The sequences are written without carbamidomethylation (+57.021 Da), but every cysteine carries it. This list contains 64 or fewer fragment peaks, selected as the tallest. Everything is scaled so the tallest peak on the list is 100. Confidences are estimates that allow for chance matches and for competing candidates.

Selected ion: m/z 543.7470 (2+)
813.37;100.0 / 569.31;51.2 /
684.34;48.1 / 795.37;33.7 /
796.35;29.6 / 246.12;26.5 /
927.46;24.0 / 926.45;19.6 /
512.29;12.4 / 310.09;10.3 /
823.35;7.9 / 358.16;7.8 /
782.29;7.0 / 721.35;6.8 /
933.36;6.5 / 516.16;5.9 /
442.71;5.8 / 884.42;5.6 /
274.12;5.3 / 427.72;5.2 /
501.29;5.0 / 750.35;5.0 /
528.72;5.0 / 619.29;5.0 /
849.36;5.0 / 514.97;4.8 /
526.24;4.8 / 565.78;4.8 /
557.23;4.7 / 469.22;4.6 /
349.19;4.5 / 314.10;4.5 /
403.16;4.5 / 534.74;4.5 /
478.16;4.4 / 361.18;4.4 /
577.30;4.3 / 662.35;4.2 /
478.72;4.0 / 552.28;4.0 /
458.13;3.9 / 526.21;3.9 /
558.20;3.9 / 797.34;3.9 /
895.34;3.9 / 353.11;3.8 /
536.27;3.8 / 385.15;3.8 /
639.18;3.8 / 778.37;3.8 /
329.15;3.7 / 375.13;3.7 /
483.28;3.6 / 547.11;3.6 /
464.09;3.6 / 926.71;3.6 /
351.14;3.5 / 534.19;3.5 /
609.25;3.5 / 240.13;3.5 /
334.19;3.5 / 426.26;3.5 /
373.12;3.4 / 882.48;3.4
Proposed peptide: CIEDGSIHR
ID confidence: very high
Not ruled out: none in contention
Elemental formula: C43H71N15O16S; Bonds covered: 5 of 8; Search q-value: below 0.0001; Observed mass: 1085.479 Da; Order not fixed by the main ion series: S6-R9
Peak labels: 246.12: a(2)+ | 274.12: b(2)+ | 358.16: internal-IED | 385.15: b(3)-H2O+ | 403.16: b(3)+ | 512.29: y(4)+ | 534.74: precursor-H2O++ | 552.28: y(5)-NH3+ | 569.31: y(5)+ | 684.34: y(6)+ | 795.37: y(7)-H2O+ | 796.35: y(7)-NH3+ | 813.37: y(7)+ | 926.45: y(8)+

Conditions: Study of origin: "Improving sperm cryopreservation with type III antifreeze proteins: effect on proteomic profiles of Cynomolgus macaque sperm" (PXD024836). Washed sperm were sonicated in lysis buffer, and protein was quantified by BCA and digested with trypsin. Peptides were separated on a 25 cm C18 column with a nanoElute UHPLC and analysed label-free on a timsTOF Pro in PASEF mode. Conditions of this sample: organism: Macaca fascicularis; material: sperm. Enzyme used for proteolysis: trypsin. Tandem mass spectra were obtained on timsTOF Pro.